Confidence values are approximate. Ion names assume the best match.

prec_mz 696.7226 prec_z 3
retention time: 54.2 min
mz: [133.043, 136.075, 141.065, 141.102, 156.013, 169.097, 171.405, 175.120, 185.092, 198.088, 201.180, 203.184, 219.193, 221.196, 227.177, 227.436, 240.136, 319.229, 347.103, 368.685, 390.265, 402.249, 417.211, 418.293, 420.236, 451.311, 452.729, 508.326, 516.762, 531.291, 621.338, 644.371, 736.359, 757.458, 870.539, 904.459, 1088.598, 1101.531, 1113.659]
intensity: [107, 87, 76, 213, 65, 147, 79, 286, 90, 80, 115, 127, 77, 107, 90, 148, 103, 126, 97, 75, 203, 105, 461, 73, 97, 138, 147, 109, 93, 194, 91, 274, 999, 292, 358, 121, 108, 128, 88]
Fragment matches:
int. PA-CO	141.10
int. PA	169.10
y1	175.12
int. IL	227.18
int. PAA	240.14
y3	402.25
y4	531.29
b3	621.34
y5	644.37
b4	736.36
y6	757.46
y7	870.54
b6	904.46
b9-H2O	1101.53
y10	1113.66
Ranking:
* (itraq8)-AC(pam)ADPAAGSVILLENLR	toss-up, 40%
Measured neutral mass: 2087.146 Da

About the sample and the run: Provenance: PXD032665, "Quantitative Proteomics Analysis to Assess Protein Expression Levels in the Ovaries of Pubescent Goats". Sample: Capra hircus. Sample details: strain: Anhui white goat; material: ovary; itraq mix: prepubertal and pubertal ovaries. The protease used was trypsin. Instrument of acquisition: Q Exactive HF.